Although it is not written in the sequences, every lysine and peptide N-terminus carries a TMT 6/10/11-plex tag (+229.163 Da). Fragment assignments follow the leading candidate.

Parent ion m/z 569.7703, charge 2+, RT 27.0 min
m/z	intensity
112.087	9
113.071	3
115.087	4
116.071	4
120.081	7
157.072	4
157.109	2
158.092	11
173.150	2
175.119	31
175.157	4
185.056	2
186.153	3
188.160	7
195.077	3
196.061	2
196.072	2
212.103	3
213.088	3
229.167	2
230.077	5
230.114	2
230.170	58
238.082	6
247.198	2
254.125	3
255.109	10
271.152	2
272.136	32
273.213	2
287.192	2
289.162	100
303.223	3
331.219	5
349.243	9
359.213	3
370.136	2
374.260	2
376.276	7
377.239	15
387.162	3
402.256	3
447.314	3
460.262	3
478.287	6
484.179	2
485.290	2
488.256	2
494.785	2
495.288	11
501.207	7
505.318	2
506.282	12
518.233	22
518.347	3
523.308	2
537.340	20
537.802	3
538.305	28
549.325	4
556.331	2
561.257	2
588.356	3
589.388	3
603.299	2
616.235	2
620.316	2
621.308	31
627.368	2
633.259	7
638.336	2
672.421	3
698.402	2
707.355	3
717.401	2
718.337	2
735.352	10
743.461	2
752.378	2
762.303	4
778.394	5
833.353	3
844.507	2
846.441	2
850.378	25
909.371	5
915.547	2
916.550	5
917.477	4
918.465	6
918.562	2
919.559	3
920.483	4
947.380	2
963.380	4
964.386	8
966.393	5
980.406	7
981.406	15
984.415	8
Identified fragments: y1+ +R 175.119 | y2+ +N 289.162 | y4+ +ND 518.233 | y5+ +D 633.259 | y6+ +E 762.303 | b1+ +F 377.239 | b2+ +E 506.282 | b3+ +D 621.308 | b4+ +N 735.352 | b5+ +D 850.378 | y1-H2O+ 157.109 | y1-NH3+ 158.092 | y2-H2O+ 271.152 | y2-NH3+ 272.136 | y3-NH3+ 387.162 | y4-NH3+ 501.207 | y5-NH3+ 616.235 | b3-H2O+ 603.299 | b5-NH3+ 833.353 | a1+ 349.243 | a2+ 478.287 | a4+ 707.355 | parent-NH3++ 561.257 | internal DN 230.077 | R-NH3 immonium 112.087 | F immonium 120.081 | whole tag 230.170
Best hit: FEDNDNR (prob. 99%)
Modifications: only the fixed ones
Elemental formula: C44[13C]4H72N13[15N]O18
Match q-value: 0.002
Source protein: Carbonic anhydrase 1 (CA1, P00915)
Location: 71-77
Measured neutral mass: 1137.526 Da
Order taken from the database: none

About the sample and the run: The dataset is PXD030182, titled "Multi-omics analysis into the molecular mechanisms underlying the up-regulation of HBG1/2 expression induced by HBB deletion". Origin (species): Homo sapiens. Recorded for this sample: strain: HUDEP2; material: cells; mixed conditions: wild type and HBB knockout. Proteins were proteolysed with trypsin. MS/MS on LTQ Orbitrap, fragmentation by HCD.